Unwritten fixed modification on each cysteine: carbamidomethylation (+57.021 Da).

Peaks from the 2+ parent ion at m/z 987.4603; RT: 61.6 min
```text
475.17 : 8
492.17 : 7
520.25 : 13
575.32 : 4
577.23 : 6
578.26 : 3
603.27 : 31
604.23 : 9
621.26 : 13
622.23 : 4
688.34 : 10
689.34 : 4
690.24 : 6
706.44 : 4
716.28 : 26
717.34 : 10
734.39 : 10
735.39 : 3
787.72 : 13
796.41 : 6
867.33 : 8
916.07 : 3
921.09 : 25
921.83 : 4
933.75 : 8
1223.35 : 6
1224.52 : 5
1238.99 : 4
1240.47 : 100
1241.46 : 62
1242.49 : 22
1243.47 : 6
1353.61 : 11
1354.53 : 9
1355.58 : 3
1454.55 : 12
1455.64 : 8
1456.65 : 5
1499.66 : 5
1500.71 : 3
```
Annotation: y3 at 475.17; a5 at 492.17; b5 at 520.25; b6-H2O at 603.27; b6 at 621.26; b6 isotope at 622.23; a7 at 706.44; b7-H2O at 716.28; b7 at 734.39; b7 isotope at 735.39; y12(2+) at 796.41; y6 at 867.33; y9 at 1240.47; y9 isotope at 1241.46; y10 at 1353.61; y10 isotope at 1354.53; y11 at 1454.55; y11 isotope at 1455.64; b13 at 1499.66; b13 isotope at 1500.71
Proposed peptide: [Gln->pyro-Glu]-QSALHTIPFENYDWNR, 90%
Modifications: cyclisation to pyroglutamate on the N-terminus
Calculated monoisotopic mass: 1972.9068 Da
Error: -0.4 ppm
Share of listed intensity explained: 69%
Protein match: 3-hydroxy-3-methylglutaryl coenzyme A reductase (TCDM_02105, V5B780)
Species: Trypanosoma cruzi
Precursor neutral mass: 1972.906 Da

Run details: The sample derives from Trypanosoma cruzi Dm28c. Affinity-purified proteins were run into 4–12% NuPAGE gel, silver-stained, excised and digested in-gel with trypsin; peptides were analysed by nano LC-MS/MS on C18 with an Orbitrap (data-dependent CID). The sample: strain: Dm28c; treatment: pull-down bait TcSub2. Peptides were produced with trypsin as the protease. Note that the instrument was LTQ Orbitrap XL ETD. MS2 resolution: low (0.5 m/z tolerance).